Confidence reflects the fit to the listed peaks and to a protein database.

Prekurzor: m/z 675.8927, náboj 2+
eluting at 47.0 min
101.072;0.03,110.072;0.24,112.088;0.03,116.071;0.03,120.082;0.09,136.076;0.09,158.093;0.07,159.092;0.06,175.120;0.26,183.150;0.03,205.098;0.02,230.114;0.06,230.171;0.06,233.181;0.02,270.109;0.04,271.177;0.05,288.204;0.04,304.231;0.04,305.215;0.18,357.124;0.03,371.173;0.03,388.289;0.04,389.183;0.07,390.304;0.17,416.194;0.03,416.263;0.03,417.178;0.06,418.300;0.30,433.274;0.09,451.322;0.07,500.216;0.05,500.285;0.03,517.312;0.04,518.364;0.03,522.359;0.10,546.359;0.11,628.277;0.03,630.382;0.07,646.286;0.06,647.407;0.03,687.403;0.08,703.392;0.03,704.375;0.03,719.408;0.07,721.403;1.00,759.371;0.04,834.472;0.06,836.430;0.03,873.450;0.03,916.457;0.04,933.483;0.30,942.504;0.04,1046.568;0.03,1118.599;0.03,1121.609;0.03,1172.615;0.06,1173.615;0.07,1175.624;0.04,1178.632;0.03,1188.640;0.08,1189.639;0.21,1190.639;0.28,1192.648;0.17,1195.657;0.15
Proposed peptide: [TMTpro]-LPDGFTQLR - firm
Modifications: a TMTpro tag on the N-terminus; Molecular formula: C55[13C]7H100N14[15N]2O17; Theoretical neutral mass: 1349.7628 Da; Precursor error: +6.0 ppm; Organism: Mus musculus; Order not shown by the fragments: none
Matched peaks: 101.07 is immonium Q, 112.09 is immonium R-NH3, 120.08 is immonium F, 158.09 is y1-NH3, 175.12 is y1, 205.10 is GF internal, 230.11 is TQ internal, 270.11 is PDG internal, 271.18 is y2-NH3, 288.20 is y2, 305.22 is intact tag, 390.30 is a1, 416.26 is y3, 417.18 is PDGF internal, 418.30 is b1, 500.29 is y4-NH3, 517.31 is y4, 630.38 is b3, 646.29 is PDGFTQ internal, 687.40 is b4, 703.39 is y6-H2O, 704.38 is y6-NH3, 721.40 is y6, 834.47 is b5, 836.43 is y7, 916.46 is y8-NH3, 933.48 is y8

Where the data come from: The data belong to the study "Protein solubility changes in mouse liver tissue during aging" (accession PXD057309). The sample material stems from Mus musculus. Sample conditions: run type: fraction series; material: liver; fraction: 48. Proteins were proteolysed with trypsin. Instrument used: Orbitrap Exploris 480. Fragmentation used: HCD.